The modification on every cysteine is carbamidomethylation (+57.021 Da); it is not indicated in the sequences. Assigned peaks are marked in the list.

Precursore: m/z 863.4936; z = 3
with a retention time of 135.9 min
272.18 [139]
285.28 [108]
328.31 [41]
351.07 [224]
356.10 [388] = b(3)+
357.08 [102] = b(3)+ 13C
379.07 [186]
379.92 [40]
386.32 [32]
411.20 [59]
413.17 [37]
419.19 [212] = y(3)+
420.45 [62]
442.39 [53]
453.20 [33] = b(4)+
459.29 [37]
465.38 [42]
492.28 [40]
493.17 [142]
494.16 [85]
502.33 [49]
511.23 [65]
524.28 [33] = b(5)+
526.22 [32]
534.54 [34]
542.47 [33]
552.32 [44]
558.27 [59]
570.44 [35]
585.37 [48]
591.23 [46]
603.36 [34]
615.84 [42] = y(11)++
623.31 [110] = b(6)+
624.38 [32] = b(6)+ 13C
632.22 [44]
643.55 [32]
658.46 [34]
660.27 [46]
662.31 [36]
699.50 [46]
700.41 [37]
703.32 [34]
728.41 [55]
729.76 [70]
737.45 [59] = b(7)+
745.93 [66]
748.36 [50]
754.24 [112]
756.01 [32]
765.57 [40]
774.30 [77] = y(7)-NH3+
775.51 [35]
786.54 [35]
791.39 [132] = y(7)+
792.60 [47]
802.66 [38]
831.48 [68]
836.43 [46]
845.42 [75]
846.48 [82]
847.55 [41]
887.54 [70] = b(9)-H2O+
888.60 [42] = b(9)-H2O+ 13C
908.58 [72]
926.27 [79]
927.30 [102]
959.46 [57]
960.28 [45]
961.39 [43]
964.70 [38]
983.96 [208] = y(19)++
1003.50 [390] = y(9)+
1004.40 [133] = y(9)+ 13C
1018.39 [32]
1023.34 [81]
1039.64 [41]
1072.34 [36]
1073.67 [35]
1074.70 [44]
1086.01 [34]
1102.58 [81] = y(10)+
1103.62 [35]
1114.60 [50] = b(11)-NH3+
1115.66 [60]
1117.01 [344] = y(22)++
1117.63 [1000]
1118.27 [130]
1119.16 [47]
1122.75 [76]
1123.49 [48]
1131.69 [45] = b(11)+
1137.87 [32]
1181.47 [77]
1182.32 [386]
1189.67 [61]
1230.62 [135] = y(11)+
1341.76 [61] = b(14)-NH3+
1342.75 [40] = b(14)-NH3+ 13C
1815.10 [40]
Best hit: IIEPAVNPALIGAVKVPDGTVDPFR (99%)
Modified residues: none
Monoisotopic mass: 2587.4374 Da
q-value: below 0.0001
From protein: Anaerobic glycerol-3-phosphate dehydrogenase subunit A (glpA, P0A9C1)
Organism: Escherichia coli
Observed mass: 2587.459 Da
Order taken from the database: I1-E3, P8-I11, G12-V14, P17-D18, G19-D22, P23-R25

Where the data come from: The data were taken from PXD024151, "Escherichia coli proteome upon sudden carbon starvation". Taxon: Escherichia coli. Experimental condition: material: cells. Digestion: trypsin. The fragmentation method was CID, and the measurements were made on LTQ Orbitrap Elite. MS2 resolution: low (0.5 m/z tolerance).